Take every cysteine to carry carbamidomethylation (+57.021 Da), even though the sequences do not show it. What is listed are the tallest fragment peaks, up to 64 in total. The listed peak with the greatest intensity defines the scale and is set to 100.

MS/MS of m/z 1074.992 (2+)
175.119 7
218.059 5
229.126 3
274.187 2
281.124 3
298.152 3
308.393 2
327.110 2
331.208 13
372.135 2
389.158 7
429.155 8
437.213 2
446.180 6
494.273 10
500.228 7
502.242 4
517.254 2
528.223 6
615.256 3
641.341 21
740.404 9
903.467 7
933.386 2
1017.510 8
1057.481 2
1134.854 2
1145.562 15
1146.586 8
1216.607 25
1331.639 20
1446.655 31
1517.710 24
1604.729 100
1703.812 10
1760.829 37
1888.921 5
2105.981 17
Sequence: GCK[+43.0058]GVSADDAAGNYVFYGVR
How sure: very likely
Could also be: n/a
Intensity explained: 86%
Neutral mass: 2147.969 Da
Order not fixed by the main ion series: G1-C2, A11-G12
Fragment ions:
* 175.119 = y1
* 218.059 = b2
* 274.187 = y2
* 331.208 = y3
* 372.135 = b3-NH3
* 389.158 = b3
* 429.155 = b4-NH3
* 446.180 = b4
* 494.273 = y4
* 528.223 = b5-NH3
* 615.256 = b6-NH3
* 641.341 = y5
* 740.404 = y6
* 903.467 = y7
* 933.386 = b9
* 1017.510 = y8
* 1145.562 = y10
* 1216.607 = y11
* 1331.639 = y12
* 1446.655 = y13
* 1517.710 = y14
* 1604.729 = y15
* 1703.812 = y16
* 1760.829 = y17

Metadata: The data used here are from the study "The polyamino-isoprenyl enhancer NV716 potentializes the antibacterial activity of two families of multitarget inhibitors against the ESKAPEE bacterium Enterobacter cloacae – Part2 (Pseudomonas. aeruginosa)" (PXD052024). Sample source (organism): Pseudomonas aeruginosa BWHPSA046. The sample: strain: PAO1; material: total cell lysate; extract: streptavidin enrichment of desthiobiotin-clicked proteins. Protease for the digest: trypsin. The peptides were measured on Q Exactive Plus. Where isotope peaks gave a fragment's charge, it was converted to its singly charged m/z.